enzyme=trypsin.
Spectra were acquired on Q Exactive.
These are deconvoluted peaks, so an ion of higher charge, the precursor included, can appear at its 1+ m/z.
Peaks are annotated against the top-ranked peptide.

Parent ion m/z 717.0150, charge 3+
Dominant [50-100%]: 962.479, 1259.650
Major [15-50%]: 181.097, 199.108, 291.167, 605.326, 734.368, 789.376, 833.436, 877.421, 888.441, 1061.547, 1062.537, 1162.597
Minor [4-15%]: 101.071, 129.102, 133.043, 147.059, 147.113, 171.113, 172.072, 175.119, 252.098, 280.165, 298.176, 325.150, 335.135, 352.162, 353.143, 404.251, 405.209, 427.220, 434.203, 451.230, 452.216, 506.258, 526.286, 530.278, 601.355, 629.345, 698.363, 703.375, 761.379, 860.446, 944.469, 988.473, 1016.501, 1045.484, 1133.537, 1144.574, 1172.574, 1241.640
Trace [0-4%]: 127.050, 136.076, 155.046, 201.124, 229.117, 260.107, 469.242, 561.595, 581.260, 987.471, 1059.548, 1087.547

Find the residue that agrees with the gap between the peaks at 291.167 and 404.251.
Observed 113.084, residue mass 113.084, matched to leucine or isoleucine (L/I).

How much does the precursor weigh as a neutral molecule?
2148.023 Da, calculated as (m/z − 1.00728) × 3.

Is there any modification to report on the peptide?
Yes. Present: carbamidomethylation on C6 and propionamide on C12.

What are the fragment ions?
y1 = 147.113, y3 = 291.167, y4 = 404.251, y7 = 703.375, y8 = 877.421, y11 = 1133.537, b4 = 530.278, b5 = 629.345, b6 = 789.376, b7 = 888.441, b8 = 1016.501, b9 = 1087.547, y1-H2O = 129.102, y9-H2O = 987.471, y10-NH3 = 1045.484, a6 = 761.379, a7 = 860.446, a9 = 1059.548, imm Q = 101.071, imm C(cam) = 133.043

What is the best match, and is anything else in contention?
{"MREIVC[Carbamidomethyl]VQAGQC[Propionamide]GNQIGSK": 0.90}

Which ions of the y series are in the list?
y1, y3, y4, y7, y8 and y11.

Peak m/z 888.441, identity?
It is b7 at m/z 888.441: the first 7 residues (MREIVCV), charge 1+.

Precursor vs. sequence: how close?
Expected m/z 717.0152; deviation -0.3 ppm.

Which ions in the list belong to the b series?
b4, b5, b6, b7, b8 and b9.